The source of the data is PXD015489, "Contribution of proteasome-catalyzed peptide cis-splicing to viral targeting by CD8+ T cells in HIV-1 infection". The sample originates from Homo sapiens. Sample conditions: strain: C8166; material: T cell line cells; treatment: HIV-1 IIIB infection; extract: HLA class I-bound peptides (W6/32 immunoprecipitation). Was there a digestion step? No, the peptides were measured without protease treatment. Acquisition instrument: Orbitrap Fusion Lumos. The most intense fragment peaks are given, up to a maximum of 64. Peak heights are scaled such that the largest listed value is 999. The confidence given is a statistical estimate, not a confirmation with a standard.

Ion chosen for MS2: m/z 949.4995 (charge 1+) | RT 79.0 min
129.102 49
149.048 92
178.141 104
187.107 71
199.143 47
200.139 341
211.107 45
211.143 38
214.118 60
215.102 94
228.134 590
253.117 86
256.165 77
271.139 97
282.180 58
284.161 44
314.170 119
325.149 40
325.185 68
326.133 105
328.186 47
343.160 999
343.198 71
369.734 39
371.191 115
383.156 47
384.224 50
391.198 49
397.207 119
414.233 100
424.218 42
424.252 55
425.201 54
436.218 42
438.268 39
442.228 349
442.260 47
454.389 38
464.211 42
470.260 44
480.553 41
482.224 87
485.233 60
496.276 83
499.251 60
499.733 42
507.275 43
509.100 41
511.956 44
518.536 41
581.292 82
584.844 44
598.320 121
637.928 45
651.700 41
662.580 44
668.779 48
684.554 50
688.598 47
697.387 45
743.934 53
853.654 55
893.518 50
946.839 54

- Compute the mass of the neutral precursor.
  In daltons, 948.492, from (m/z − 1.00728) × 1.

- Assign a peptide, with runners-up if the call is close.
  NIDVVGVSF
Confidence: 0.98

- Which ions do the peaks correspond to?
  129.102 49 ?
149.048 92 ?
178.141 104 ?
187.107 71 VS internal
199.143 47 VV internal
200.139 341 a2
211.107 45 ?
211.143 38 ?
214.118 60 ?
215.102 94 DV internal
228.134 590 b2
253.117 86 y2
256.165 77 VVG internal
271.139 97 ?
282.180 58 ?
284.161 44 ?
314.170 119 DVV internal
325.149 40 ?
325.185 68 ?
326.133 105 ?
328.186 47 IDV internal
343.160 999 b3
343.198 71 VGVS internal
369.734 39 ?
371.191 115 DVVG internal
383.156 47 ?
384.224 50 ?
391.198 49 y4-H2O
397.207 119 ?
414.233 100 a4
424.218 42 b4-H2O
424.252 55 ?
425.201 54 b4-NH3
436.218 42 ?
438.268 39 ?
442.228 349 b4
442.260 47 ?
454.389 38 ?
464.211 42 ?
470.260 44 ?
480.553 41 ?
482.224 87 ?
485.233 60 ?
496.276 83 ?
499.251 60 ?
499.733 42 ?
507.275 43 ?
509.100 41 ?
511.956 44 ?
518.536 41 ?
581.292 82 b6-NH3
584.844 44 ?
598.320 121 b6
637.928 45 ?
651.700 41 ?
662.580 44 ?
668.779 48 ?
684.554 50 ?
688.598 47 ?
697.387 45 b7
743.934 53 ?
853.654 55 ?
893.518 50 ?
946.839 54 ?